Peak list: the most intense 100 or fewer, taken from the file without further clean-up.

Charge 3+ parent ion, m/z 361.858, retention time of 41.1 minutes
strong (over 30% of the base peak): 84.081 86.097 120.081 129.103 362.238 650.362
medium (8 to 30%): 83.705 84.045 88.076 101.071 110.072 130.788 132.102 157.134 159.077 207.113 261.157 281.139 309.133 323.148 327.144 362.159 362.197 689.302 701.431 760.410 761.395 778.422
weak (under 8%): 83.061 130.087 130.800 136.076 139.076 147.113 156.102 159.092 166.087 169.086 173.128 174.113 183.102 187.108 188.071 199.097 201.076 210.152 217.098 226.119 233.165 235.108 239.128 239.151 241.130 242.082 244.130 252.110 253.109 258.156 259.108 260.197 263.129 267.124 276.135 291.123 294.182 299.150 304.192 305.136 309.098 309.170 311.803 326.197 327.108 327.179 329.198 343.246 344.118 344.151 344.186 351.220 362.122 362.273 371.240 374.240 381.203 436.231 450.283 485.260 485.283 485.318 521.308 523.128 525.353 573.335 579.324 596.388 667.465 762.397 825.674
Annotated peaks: 166.087: y1 +F, 294.182: y2 +K, 450.283: y3 +R, 579.324: y4 +E, 650.362: y5 +A, 778.422: y6 +Q, 309.170: y7+++ +F, 159.077: b2 +AS, 760.410: y6-H2O, 761.395: y6-NH3, 381.203: y6-NH3++, 84.045: immonium E-H2O, 84.081: immonium K-NH3, 101.071: immonium Q, 120.081: immonium F, 762.397: y6-NH3 iso1
Putative peptide: ASFQAERKF 99%
Modified residues: none | Formula: C49H74N14O14 | Intensity explained: 24% | Bond coverage: 7 of 8 | Species: Homo sapiens | Stretches of unproven order: A1-S2

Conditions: Organism(s): Homo sapiens. Sample details: material: leukemic blasts; clinical group: acute myeloid leukemia; extract: MHC class I peptides. No digest: the peptides were measured without adding a protease. Measurements were performed with Q Exactive HF as the instrument.